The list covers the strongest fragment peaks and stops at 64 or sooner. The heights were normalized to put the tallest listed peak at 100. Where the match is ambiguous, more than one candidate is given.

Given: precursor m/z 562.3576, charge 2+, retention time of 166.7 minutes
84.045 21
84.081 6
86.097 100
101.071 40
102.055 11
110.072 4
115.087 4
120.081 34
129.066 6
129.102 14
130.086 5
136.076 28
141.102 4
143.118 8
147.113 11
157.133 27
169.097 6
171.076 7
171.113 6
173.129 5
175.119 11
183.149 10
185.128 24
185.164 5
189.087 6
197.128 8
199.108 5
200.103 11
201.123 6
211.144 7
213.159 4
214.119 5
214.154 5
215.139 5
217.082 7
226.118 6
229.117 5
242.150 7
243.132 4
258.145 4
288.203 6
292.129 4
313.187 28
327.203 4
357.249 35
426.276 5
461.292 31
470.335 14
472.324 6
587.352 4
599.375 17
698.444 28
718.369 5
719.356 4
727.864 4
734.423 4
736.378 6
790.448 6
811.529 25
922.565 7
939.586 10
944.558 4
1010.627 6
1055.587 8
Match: LAQLVELPLK
ID confidence: confident
PTMs: none | Monoisotopic mass: 1122.7012 Da | Precursor mass error: -0.5 ppm | Explained intensity: 70% | Residues whose order the peaks leave open: P8-L9
Interpreted peaks: 147.113 -> y1, 357.249 -> y3, 470.335 -> y4, 599.375 -> y5, 698.444 -> y6, 811.529 -> y7, 939.586 -> y8, 1010.627 -> y9, 185.128 -> b2, 313.187 -> b3, 426.276 -> b4, 129.102 -> y1-H2O, 130.086 -> y1-NH3, 922.565 -> y8-NH3, 461.292 -> y8-H2O++, 157.133 -> a2, 183.149 -> LP-CO internal, 185.164 -> LV-CO internal, 200.103 -> AQ internal, 201.123 -> VE-CO internal, 211.144 -> LP internal, 213.159 -> LV internal, 214.154 -> QL-CO internal, 215.139 -> EL-CO internal, 229.117 -> VE internal, 242.150 -> QL internal, 243.132 -> EL internal, 84.045 -> imm E-H2O, 84.081 -> imm K-NH3, 86.097 -> imm L/I, 101.071 -> imm Q, 102.055 -> imm E

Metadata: Conditions of this sample: organism: Synechococcus; treatment: cyanophage infection. enzyme=trypsin. Fragmentation was carried out by HCD, with Q Exactive as the instrument.